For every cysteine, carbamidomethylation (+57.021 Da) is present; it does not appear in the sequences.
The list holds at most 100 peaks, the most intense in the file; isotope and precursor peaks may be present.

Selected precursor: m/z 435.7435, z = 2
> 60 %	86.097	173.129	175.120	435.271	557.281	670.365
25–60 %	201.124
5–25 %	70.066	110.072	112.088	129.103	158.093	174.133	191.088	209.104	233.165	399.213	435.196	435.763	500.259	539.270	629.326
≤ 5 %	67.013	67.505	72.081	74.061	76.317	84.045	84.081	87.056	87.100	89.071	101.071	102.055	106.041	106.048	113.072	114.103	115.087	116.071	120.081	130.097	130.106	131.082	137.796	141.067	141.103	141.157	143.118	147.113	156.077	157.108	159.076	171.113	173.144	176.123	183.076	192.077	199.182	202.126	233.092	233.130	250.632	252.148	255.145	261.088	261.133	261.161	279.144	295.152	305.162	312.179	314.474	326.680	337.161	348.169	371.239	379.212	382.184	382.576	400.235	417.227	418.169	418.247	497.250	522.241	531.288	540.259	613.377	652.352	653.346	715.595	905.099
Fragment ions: 175.120 y1, 312.179 y2, 399.213 y3, 500.259 y4, 250.632 y4²⁺, 557.281 y5, 279.144 y5²⁺, 670.365 y6, 201.124 b2, 157.108 y1-H2O, 158.093 y1-NH3, 295.152 y2-NH3, 382.184 y3-NH3, 539.270 y5-H2O, 540.259 y5-NH3, 652.352 y6-H2O, 653.346 y6-NH3, 326.680 y6-H2O²⁺, 173.129 a2, 131.082 internal GT-CO, 141.067 internal GT-H2O, 143.118 internal LG-CO, 159.076 internal GT, 171.113 internal LG, 74.061 immonium T, 86.097 immonium L/I, 110.072 immonium H, 112.088 immonium R-NH3, 87.100 immonium L/I M+1, 174.133 a2 M+1, 176.123 y1 M+1, 202.126 b2 M+1
First choice: SLLGTSHR, 0.99
PTMs: none
Chemical formula: C36H63N13O12
Calculated mass: 869.4719 Da
Error: +0.6 ppm
Cleavages seen: 6 of 7
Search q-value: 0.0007
Species: Streptomyces rimosus
Measured neutral mass: 869.472 Da

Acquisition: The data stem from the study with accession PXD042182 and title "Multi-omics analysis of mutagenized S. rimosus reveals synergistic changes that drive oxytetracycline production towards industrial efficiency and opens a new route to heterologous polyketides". The sample originates from Streptomyces rimosus subsp. rimosus. The sample: material: cells. enzyme=trypsin. The mass spectrometer was Q Exactive HF. These are deconvoluted peaks, so an ion of higher charge, the precursor included, can appear at its 1+ m/z.